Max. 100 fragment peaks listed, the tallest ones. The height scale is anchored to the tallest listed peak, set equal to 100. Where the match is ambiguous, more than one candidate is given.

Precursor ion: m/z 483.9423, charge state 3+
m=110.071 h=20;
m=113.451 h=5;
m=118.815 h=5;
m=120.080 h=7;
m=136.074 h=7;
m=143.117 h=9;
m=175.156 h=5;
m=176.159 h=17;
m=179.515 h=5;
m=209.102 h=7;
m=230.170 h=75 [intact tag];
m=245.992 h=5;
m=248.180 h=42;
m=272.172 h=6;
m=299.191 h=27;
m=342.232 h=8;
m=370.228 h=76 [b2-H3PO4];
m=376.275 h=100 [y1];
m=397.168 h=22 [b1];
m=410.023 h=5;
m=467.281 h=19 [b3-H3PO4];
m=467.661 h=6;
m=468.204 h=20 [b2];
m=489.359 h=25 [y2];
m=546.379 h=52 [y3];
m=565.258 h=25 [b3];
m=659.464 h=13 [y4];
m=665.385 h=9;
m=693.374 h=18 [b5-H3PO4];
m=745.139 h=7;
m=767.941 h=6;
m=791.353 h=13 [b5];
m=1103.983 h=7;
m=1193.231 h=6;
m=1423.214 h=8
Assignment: [TMT6plex]-S[Phospho]APPELGIK[TMT6plex] - almost certain
PTMs: a TMT 6/10/11-plex tag on the N-terminus, phosphorylation on S1 and a TMT 6/10/11-plex tag on K9
Calculated monoisotopic mass: 1448.8046 Da
Precursor error: +0.3 ppm
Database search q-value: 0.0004
Organism: Homo sapiens
Neutral mass: 1448.805 Da

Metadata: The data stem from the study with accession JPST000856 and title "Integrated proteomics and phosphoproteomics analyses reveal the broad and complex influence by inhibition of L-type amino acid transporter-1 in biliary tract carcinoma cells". Taxonomy: Homo sapiens. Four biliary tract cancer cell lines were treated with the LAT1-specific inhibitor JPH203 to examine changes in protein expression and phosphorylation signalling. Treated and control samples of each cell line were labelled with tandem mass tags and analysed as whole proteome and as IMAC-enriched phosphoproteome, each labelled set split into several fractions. Sample conditions: strain: KKU-100; material: biliary tract cancer cells; extract: IMAC phosphopeptide enrichment. Proteins were cut into peptides with trypsin. The measurements were made on Q Exactive.